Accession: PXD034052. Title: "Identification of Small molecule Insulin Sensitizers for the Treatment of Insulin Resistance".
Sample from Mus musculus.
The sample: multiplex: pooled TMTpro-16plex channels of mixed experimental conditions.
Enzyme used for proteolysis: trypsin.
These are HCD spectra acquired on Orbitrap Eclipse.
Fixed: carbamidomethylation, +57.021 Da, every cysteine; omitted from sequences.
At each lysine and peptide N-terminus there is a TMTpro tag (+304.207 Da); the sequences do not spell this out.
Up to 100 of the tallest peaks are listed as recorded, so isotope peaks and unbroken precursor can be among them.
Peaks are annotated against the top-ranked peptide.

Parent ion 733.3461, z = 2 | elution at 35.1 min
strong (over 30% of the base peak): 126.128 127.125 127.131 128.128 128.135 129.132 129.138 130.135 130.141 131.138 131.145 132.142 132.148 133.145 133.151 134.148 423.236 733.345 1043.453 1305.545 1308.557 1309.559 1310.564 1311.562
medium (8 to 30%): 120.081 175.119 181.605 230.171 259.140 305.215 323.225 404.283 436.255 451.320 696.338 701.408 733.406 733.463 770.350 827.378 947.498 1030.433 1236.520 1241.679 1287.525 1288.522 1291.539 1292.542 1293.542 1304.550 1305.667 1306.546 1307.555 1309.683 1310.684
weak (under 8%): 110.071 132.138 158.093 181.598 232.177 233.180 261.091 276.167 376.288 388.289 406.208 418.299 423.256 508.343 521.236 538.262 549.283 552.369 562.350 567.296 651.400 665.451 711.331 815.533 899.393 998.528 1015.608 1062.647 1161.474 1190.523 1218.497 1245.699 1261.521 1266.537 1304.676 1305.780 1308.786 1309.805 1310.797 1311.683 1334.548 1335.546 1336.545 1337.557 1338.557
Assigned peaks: 733.345 is prec^2; 128.135 is tag reporter; 129.132 is tag reporter; 131.145 is tag reporter; 129.138 is tag reporter; 132.148 is tag reporter; 423.236 is y3; 130.135 is tag reporter; 132.142 is tag reporter; 131.138 is tag reporter; 133.145 is tag reporter; 133.151 is tag reporter; 128.128 is tag reporter; 130.141 is tag reporter; 127.125 is tag reporter; 127.131 is tag reporter; 126.128 is tag reporter; 134.148 is tag reporter; 1043.453 is b6; 175.119 is y1; 770.350 is y6; 696.338 is b3; 1030.433 is y8; 305.215 is intact tag; 436.255 is b1; 120.081 is imm. F; 259.140 is y2-NH3; 827.378 is b4; 567.296 is b2; 899.393 is y7; 538.262 is y4; 158.093 is y1-NH3; 521.236 is y4-NH3; 1190.523 is b7; 132.138 is tag reporter; 406.208 is y3-NH3; 276.167 is y2; 549.283 is b2-H2O
Best hit: MMEMTDFTR
Confidence: confident
Competing matches: -
Mods: only the fixed ones; Molecular formula: C55[13C]7H101N13[15N]2O19S3; Theoretical neutral mass: 1464.6736 Da; Precursor mass error: +2.8 ppm; Share of listed intensity explained: 65%; Bond coverage: 8 of 8; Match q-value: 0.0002; Observed mass: 1464.678 Da; Cleavage: one end was not made by the enzyme